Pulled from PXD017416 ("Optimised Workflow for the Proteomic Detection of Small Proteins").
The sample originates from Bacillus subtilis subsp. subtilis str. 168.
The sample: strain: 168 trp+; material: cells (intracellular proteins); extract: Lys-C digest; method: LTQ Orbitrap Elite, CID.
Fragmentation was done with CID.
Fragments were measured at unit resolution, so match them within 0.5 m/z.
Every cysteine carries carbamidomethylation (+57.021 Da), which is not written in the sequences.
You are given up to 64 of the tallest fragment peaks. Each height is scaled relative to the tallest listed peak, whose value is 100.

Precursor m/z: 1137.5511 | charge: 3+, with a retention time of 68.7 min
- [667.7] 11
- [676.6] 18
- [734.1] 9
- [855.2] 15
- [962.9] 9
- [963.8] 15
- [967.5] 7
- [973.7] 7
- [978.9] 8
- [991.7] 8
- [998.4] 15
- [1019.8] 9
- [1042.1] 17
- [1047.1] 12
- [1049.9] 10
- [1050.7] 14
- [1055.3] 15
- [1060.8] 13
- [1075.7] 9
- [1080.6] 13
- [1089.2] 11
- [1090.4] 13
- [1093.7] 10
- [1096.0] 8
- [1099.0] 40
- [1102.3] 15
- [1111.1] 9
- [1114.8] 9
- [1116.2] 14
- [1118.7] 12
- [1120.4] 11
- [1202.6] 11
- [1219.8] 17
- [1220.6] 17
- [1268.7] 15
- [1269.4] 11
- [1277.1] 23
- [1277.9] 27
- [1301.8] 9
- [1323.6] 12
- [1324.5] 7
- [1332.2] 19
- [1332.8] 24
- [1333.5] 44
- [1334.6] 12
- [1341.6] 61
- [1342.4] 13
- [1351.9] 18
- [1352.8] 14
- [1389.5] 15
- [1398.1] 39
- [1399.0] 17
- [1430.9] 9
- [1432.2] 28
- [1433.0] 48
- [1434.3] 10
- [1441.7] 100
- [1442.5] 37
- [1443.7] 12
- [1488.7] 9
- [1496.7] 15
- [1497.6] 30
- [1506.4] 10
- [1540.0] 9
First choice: ATDLQSIQ(+0.98)DEISALTDEIDGISNRTEFN(+0.98)GKK
Match probability: 55%
Runners-up: ATDLQSIQDEISALTDEIDGISN(+0.98)RTEFN(+0.98)GKK - 15%; ATDLQSIQ(+0.98)DEISALTDEIDGISN(+0.98)RTEFNGKK - 10%
Annotated peaks (top candidate):
- [667.7] 11 <unassigned>
- [676.6] 18 <unassigned>
- [734.1] 9 <y13^2+>
- [855.2] 15 <y15^2+>
- [962.9] 9 <y17^2+>
- [963.8] 15 <unassigned>
- [967.5] 7 <unassigned>
- [973.7] 7 <unassigned>
- [978.9] 8 <unassigned>
- [991.7] 8 <unassigned>
- [998.4] 15 <unassigned>
- [1019.8] 9 <y18^2+>
- [1042.1] 17 <y28^3+>
- [1047.1] 12 <unassigned>
- [1049.9] 10 <unassigned>
- [1050.7] 14 <unassigned>
- [1055.3] 15 <y19^2+>
- [1060.8] 13 <unassigned>
- [1075.7] 9 <unassigned>
- [1080.6] 13 <unassigned>
- [1089.2] 11 <unassigned>
- [1090.4] 13 <unassigned>
- [1093.7] 10 <unassigned>
- [1096.0] 8 <unassigned>
- [1099.0] 40 <y20^2+>
- [1102.3] 15 <b10>
- [1111.1] 9 <unassigned>
- [1114.8] 9 <unassigned>
- [1116.2] 14 <unassigned>
- [1118.7] 12 <unassigned>
- [1120.4] 11 <unassigned>
- [1202.6] 11 <unassigned>
- [1219.8] 17 <y22^2+>
- [1220.6] 17 <unassigned>
- [1268.7] 15 <unassigned>
- [1269.4] 11 <unassigned>
- [1277.1] 23 <y23^2+>
- [1277.9] 27 <unassigned>
- [1301.8] 9 <unassigned>
- [1323.6] 12 <unassigned>
- [1324.5] 7 <unassigned>
- [1332.2] 19 <unassigned>
- [1332.8] 24 <unassigned>
- [1333.5] 44 <unassigned>
- [1334.6] 12 <unassigned>
- [1341.6] 61 <y24^2+>
- [1342.4] 13 <unassigned>
- [1351.9] 18 <y12>
- [1352.8] 14 <y12 13C>
- [1389.5] 15 <unassigned>
- [1398.1] 39 <y25^2+>
- [1399.0] 17 <unassigned>
- [1430.9] 9 <unassigned>
- [1432.2] 28 <unassigned>
- [1433.0] 48 <unassigned>
- [1434.3] 10 <unassigned>
- [1441.7] 100 <y26^2+>
- [1442.5] 37 <unassigned>
- [1443.7] 12 <unassigned>
- [1488.7] 9 <unassigned>
- [1496.7] 15 <unassigned>
- [1497.6] 30 <unassigned>
- [1506.4] 10 <unassigned>
- [1540.0] 9 <unassigned>